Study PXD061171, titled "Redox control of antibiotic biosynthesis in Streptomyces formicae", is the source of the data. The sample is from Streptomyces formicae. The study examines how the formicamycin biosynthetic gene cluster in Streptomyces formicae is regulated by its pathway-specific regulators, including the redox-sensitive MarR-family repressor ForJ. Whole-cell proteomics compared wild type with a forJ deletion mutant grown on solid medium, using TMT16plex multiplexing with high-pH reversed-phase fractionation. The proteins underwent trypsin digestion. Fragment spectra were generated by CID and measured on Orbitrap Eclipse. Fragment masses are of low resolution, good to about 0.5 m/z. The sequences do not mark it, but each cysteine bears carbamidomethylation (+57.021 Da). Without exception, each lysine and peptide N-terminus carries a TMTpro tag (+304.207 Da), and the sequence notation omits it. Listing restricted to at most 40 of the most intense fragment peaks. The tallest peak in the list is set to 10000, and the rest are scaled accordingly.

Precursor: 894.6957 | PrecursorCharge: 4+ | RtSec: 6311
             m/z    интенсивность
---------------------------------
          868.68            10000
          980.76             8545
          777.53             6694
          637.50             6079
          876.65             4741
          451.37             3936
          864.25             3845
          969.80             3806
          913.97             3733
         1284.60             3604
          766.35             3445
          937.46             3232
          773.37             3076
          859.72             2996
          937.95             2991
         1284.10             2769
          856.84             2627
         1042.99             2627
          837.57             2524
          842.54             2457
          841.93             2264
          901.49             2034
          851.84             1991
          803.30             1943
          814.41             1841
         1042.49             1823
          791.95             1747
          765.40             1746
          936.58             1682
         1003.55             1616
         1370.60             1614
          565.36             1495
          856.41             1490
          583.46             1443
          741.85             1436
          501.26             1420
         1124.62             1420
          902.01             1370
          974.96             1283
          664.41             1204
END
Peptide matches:
1) YDLSEDAATETAMVFGELYRN(+0.98)GAEWK | 60%
2) YDLSEDAATETAMVFGELYRNGAEWK picked at isotope +1 | 20%
Annotation for the leading candidate:
451.37,y1 +K
637.50,y2 +W
766.35,y3 +E
837.57,y4 +A
814.41,y11++
937.46,y13++ +VF
803.30,y18+++
851.84,b13++
901.49,b14++ +V
974.96,b15++ +F
1124.62,b18++ +GEL
1284.60,b20++ +YR
1370.60,b22++ +N(+0.98)G
565.36,b2-H2O
765.40,b4-H2O
583.46,b2 or y7++